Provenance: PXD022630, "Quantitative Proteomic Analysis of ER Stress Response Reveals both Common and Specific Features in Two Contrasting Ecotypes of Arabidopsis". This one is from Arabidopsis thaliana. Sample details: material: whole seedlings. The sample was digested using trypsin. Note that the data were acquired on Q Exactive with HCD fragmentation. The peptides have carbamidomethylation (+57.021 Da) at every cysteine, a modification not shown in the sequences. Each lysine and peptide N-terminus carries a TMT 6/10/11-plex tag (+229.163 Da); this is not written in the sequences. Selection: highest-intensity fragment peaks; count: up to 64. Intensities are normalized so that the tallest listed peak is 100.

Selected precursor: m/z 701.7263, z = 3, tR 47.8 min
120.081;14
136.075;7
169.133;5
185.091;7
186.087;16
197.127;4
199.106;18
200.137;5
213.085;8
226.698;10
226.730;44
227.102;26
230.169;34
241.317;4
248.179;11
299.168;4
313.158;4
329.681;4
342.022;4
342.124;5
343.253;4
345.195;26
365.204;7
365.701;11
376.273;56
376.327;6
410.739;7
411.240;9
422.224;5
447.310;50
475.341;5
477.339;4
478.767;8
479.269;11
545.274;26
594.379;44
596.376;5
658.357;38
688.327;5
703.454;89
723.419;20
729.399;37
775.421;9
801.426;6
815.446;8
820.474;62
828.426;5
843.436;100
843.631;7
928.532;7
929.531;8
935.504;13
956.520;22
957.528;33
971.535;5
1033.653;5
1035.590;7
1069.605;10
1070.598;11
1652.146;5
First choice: N[Deamidated]AELANLLVDPEFAK [99%]
PTMs: deamidation on N1
Molecular formula: C90[13C]8H157N19[15N]2O29
Error: -4.5 ppm
Matched intensity: 66%
Cleavages seen: 13 of 14
Organism: Arabidopsis thaliana
Measured neutral mass: 2102.157 Da
Order taken from the database: A2-E3
Annotated peaks: imm(F) (120.081) | DP-CO internal (185.091) | AN internal (186.087) | PE-CO internal (199.106) | DP internal (213.085) | PE internal (227.102) | whole tag (230.169) | LAN internal (299.168) | DPE internal (342.124) | b1 (345.195) | y1 (376.273) | y5^2 (410.739) | y2 (447.310) | b3 (545.274) | y3 (594.379) | b4 (658.357) | y4 (723.419) | b5 (729.399) | a6 (815.446) | y5 (820.474) | b6 (843.436) | a7 (928.532) | a7+i (929.531) | y6 (935.504) | b7 (956.520) | b8 (1069.605) | b8+i (1070.598)